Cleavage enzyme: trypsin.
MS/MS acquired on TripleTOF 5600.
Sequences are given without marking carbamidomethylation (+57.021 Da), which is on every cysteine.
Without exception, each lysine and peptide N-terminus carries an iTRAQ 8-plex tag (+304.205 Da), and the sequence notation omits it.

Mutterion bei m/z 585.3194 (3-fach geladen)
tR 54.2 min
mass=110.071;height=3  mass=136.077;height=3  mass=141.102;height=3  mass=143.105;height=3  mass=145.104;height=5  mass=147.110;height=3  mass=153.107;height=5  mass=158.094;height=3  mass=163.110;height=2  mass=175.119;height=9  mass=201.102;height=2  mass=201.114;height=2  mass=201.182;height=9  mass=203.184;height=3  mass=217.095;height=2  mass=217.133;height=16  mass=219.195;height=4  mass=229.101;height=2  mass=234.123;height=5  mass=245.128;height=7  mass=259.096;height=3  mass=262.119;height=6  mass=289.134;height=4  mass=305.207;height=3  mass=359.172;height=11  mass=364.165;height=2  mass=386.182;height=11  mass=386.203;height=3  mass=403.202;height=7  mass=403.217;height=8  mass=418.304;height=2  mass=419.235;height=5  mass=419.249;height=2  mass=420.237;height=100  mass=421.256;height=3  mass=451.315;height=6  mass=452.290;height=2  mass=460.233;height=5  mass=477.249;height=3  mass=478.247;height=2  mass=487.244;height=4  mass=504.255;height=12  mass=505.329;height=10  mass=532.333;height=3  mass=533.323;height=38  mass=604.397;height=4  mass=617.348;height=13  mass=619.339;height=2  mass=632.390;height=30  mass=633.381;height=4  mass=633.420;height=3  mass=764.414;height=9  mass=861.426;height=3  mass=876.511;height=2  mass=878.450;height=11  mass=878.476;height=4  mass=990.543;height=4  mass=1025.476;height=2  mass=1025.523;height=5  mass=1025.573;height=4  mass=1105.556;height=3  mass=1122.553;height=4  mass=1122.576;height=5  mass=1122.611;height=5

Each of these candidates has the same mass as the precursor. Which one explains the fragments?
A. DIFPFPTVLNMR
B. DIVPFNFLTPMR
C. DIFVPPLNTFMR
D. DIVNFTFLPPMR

B fits best. Matched fragment ions of the b and y series: 4 for A, 13 for B, 5 for C and 6 for D.

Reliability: almost certain
Matched peaks: y1-NH3 = 158.094; y1 = 175.119; PF-CO internal = 217.133; PM internal = 229.101; FN-CO internal = 234.123; PF internal = 245.128; FN internal = 262.119; y2-NH3 = 289.134; PFN internal = 359.172; y3-NH3 = 386.182; y3 = 403.217; b1 = 420.237; y4 = 504.255; a2 = 505.329; b2 = 533.323; a3 = 604.397; y5 = 617.348; b3 = 632.390; y6 = 764.414; y7-NH3 = 861.426; b5 = 876.511; y7 = 878.450; b6 = 990.543; y8 = 1025.523; y9-NH3 = 1105.556; y9 = 1122.576